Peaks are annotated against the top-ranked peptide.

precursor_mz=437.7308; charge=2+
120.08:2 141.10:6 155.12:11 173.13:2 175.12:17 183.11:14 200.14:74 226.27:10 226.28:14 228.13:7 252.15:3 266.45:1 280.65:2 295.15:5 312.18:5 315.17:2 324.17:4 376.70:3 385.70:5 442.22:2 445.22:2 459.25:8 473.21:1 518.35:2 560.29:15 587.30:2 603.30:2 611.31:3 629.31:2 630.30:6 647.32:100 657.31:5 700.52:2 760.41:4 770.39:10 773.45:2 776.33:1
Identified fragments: 175.12 -> y1+, 312.18 -> y2+, 459.25 -> y3+, 560.29 -> y4+, 280.65 -> y4++, 647.32 -> y5+, 324.17 -> y5++, 760.41 -> y6+, 228.13 -> b2+, 315.17 -> b3+, 295.15 -> y2-NH3+, 442.22 -> y3-NH3+, 629.31 -> y5-H2O+, 630.30 -> y5-NH3+, 200.14 -> a2+, 473.21 -> internal STFH, 120.08 -> immonium F
Assignment: NISTFHR
Reliability: near certain, 99%
Modified residues: none; Theoretical neutral mass: 873.4457 Da; Matched intensity: 72%; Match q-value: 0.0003; Organism: Chlamydomonas reinhardtii; Neutral mass: 873.447 Da; Order not fixed by the main ion series: none

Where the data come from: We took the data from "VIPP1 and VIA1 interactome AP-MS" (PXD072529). The study's record names Synechocystis sp. PCC 6803 and Chlamydomonas reinhardtii. Sample details: extract: co-immunoprecipitation eluate, in-gel trypsin digest. Protease for the digest: trypsin. Fragmented using HCD.